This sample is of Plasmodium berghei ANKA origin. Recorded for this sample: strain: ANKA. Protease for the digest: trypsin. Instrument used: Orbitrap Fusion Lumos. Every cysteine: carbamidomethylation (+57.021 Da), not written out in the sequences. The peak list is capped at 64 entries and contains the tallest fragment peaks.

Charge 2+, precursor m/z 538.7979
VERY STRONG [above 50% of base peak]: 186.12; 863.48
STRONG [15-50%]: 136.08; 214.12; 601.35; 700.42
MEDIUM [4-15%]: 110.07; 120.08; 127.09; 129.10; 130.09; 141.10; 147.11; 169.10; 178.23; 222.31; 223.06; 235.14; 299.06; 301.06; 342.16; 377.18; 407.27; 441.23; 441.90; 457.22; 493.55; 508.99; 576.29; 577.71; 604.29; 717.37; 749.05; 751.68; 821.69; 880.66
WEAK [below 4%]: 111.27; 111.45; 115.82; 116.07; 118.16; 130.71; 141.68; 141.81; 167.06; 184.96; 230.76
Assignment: NVYVGHFIK
How sure: 0.99
Alternative assignments: none in contention
Modifications: none
Chemical formula: C52H77N13O12
Precursor error: -0.2 ppm
Cleavages seen: 5 of 8
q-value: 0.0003
Protein's organism: Plasmodium berghei
Observed mass: 1075.581 Da
Order taken from the database: N1-V2, G5-H6, F7-I8
Identified fragments: y1 (147.11); y3 (407.27); y5 (601.35); y6 (700.42); y7 (863.48); b2 (214.12); b3 (377.18); y1-H2O (129.10); y1-NH3 (130.09); a2 (186.12); int. GHF (342.16); int. VGHF (441.23); int. YVGH (457.22); imm(H) (110.07); imm(F) (120.08); imm(Y) (136.08)